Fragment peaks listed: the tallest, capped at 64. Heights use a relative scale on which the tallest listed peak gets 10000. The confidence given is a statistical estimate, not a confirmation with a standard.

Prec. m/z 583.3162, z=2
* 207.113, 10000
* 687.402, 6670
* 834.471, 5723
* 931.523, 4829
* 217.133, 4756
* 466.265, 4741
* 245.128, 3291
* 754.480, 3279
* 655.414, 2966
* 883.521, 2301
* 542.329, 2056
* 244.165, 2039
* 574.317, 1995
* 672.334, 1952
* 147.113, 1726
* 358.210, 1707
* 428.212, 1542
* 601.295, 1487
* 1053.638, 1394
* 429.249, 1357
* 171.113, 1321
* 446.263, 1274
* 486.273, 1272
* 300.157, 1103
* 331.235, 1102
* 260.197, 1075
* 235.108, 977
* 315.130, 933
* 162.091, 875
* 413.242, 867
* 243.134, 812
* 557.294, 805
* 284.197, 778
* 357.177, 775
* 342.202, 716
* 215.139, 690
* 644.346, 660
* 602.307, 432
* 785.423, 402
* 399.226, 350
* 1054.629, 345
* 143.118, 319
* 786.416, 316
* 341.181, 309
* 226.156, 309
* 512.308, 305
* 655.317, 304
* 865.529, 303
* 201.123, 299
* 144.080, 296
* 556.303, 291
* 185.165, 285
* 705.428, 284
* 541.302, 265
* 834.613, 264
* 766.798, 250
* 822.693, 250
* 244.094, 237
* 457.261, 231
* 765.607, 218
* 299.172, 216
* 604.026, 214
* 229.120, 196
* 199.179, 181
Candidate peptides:
1. SFPFIQDAIK (prob. 99%)
Modifications: none
Elemental formula: C56H84N12O15
Bonds covered: 8 of 9
Source protein: Carbonic anhydrase (B9G79_07880, A0A1Z3N7P4)
Position in protein: 194-203
Taxon: Bdellovibrio bacteriovorus
Measured neutral mass: 1164.618 Da
Residues whose order the peaks leave open: S1-F2
Peak annotations:
- 147.113: y(1)
- 207.113: a(2)
- 217.133: internal FP-CO
- 235.108: b(2)
- 244.094: internal QD
- 245.128: internal FP
- 260.197: y(2)
- 300.157: internal DAI
- 315.130: internal QDA
- 331.235: y(3)
- 357.177: internal IQD
- 428.212: internal IQDA
- 446.263: y(4)
- 457.261: y(8)-H2O++
- 466.265: y(8)++
- 486.273: internal PFIQ
- 556.303: y(5)-H2O
- 557.294: y(5)-NH3
- 574.317: y(5)
- 601.295: internal PFIQD
- 672.334: internal PFIQDA
- 687.402: y(6)
- 834.471: y(7)
- 931.523: y(8)
Probably co-isolated: LGLEVLLANPK (2+), giving b(2) 171.113, y(2) 244.165, b(3) 284.197, y(3) 358.210, b(4) 413.242, b(5) 512.308, y(5) 542.329, y(6) 655.414, y(7) 754.480, y(8) 883.521

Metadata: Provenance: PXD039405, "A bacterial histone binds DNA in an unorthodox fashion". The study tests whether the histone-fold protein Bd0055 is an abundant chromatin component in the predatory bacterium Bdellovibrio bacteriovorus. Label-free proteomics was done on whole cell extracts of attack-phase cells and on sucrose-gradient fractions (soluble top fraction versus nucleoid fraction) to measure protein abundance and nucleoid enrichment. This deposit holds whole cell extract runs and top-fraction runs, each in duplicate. The sample: organism: Bdellovibrio bacteriovorus; material: cells; extract: whole cell extract; method: Q Exactive, HCD, 120 min gradient. Cleaved with trypsin. Fragmentation method: HCD.